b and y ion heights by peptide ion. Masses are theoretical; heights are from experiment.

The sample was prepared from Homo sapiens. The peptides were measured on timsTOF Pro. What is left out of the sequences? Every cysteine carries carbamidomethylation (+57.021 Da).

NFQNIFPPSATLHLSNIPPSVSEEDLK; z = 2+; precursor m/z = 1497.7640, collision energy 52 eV
504.220 100 b4
617.304 56 b5
720.341 47 y6
764.373 74 b6
1100.547 58 y10
1213.631 67 y11
1527.790 23 y14

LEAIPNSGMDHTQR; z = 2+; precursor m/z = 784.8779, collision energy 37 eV
243.134 16 b2
314.171 100 b3
404.225 16 y3
427.255 12 b4
541.284 15 y4
656.311 21 y5
725.383 11 b7
787.352 18 y6
844.373 4 y7
931.405 14 y8
1028.472 14 b10
1045.448 18 y9
1142.501 45 y10
1165.531 25 b11
1255.585 14 y11
1326.622 9 y12

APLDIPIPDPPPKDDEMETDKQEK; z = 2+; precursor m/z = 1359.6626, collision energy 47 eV
282.181 69 b3
510.292 100 b5
532.309 55 y4
720.429 59 b7
748.384 16 y6
932.509 75 b9
1252.536 16 y10
1495.658 16 y12

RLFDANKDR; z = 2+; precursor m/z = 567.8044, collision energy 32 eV
418.241 70 y3
532.284 100 y4
532.288 8 b4
603.321 53 y5
603.325 91 b5
717.368 24 b6
718.348 38 y6
845.463 17 b7
865.416 36 y7
960.490 69 b8
978.500 51 y8

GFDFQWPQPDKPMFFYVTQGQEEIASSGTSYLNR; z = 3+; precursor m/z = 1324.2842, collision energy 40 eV
289.162 34 y2
402.246 71 y3
565.309 10 y4
652.341 29 y5
781.330 44 b6
787.858 31 b13++
810.410 47 y7
970.471 29 y18++
984.474 51 y9
1055.512 50 y10
1065.993 28 b17++
1168.596 36 y11
1180.546 22 b19++
1264.592 52 y22++
1273.086 12 b21++
1297.638 24 y12
1346.616 100 b11
1402.129 31 b23++
1458.671 40 b24++
1494.189 31 b25++
1581.221 11 b27++

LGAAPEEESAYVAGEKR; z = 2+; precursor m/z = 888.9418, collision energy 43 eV
242.150 100 b3
303.214 45 y2
313.187 53 b4
410.240 20 b5
432.257 37 y3
489.278 56 y4
539.282 30 b6
560.315 36 y5
659.383 94 y6
668.325 24 b7
797.368 43 b8
822.447 98 y7
884.400 10 b9
893.484 59 y8
955.437 36 b10
980.516 24 y9
1109.559 22 y10
1118.500 10 b11
1238.601 9 y11
1367.644 32 y12
1464.697 38 y13

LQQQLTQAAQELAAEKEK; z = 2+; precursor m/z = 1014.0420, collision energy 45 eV
276.155 35 y2
370.208 54 b3
404.250 66 y3
498.267 71 b4
533.293 18 y4
604.330 54 y5
611.351 71 b5
675.367 43 y6
712.399 72 b6
788.451 79 y7
840.457 68 b7
911.495 71 b8
917.494 15 y8
982.532 31 b9
1045.552 100 y9
1110.590 35 b10
1116.589 38 y10
1187.627 75 y11
1315.685 78 y12
1423.754 71 b13

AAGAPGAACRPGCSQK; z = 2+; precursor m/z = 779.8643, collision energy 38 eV
200.103 100 b3
271.140 45 b4
362.203 47 y3
368.193 40 b5
425.214 9 b6
496.251 45 b7
522.234 19 y4
567.289 19 b8
579.255 34 y5
676.308 40 y6
727.319 28 b9
832.409 22 y7
883.420 27 b10
992.440 8 y8
1063.477 23 y9
1134.514 8 y10
1191.536 30 y11
1288.589 51 y12